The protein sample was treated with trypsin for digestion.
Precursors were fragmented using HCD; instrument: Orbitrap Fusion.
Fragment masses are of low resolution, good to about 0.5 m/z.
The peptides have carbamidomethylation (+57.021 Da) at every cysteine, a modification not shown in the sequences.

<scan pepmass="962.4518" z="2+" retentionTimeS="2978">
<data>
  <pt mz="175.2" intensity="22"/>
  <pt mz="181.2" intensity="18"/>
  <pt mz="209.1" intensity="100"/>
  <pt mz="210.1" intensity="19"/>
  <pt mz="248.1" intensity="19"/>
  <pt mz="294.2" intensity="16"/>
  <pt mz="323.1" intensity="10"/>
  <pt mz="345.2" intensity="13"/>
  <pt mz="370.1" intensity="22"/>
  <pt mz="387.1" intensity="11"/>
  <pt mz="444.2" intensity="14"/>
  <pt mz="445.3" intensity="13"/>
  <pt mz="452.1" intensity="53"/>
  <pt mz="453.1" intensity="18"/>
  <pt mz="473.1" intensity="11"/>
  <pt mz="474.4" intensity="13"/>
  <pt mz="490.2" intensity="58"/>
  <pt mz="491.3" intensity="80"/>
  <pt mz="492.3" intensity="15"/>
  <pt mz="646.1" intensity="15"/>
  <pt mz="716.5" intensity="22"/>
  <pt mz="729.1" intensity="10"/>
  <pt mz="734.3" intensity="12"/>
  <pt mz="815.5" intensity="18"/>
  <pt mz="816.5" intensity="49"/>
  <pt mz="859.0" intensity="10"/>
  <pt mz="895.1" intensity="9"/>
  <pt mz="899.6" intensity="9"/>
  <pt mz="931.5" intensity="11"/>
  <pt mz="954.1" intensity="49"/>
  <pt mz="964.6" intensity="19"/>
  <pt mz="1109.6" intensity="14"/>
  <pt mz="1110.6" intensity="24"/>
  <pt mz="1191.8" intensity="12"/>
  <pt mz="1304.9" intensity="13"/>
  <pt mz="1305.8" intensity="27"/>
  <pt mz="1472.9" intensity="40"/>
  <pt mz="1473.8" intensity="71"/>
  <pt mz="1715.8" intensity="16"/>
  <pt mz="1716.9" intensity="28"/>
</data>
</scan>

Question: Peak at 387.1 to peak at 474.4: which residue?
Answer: The residue mass of serine (S) is 87.0, which matches the gap of 87.3.

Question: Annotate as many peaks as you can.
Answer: 175.2 y1, 387.1 y3, 474.4 y4, 815.5 y9, 1472.9 y15, 1715.8 y18, 209.1 b2, 323.1 b4, 452.1 b5, 734.3 b8, 1109.6 b11, 248.1 b3-H2O, 181.2 a2, 716.5 y8 or b8-H2O, 453.1 b5 13C

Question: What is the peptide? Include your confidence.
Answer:
* HAGGEPANFLDVGGGASPDR (confidence 99%)

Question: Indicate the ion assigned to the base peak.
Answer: The peak at m/z 209.1 is b2: the first 2 residues (HA), charge 1+.

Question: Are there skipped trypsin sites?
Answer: None were missed.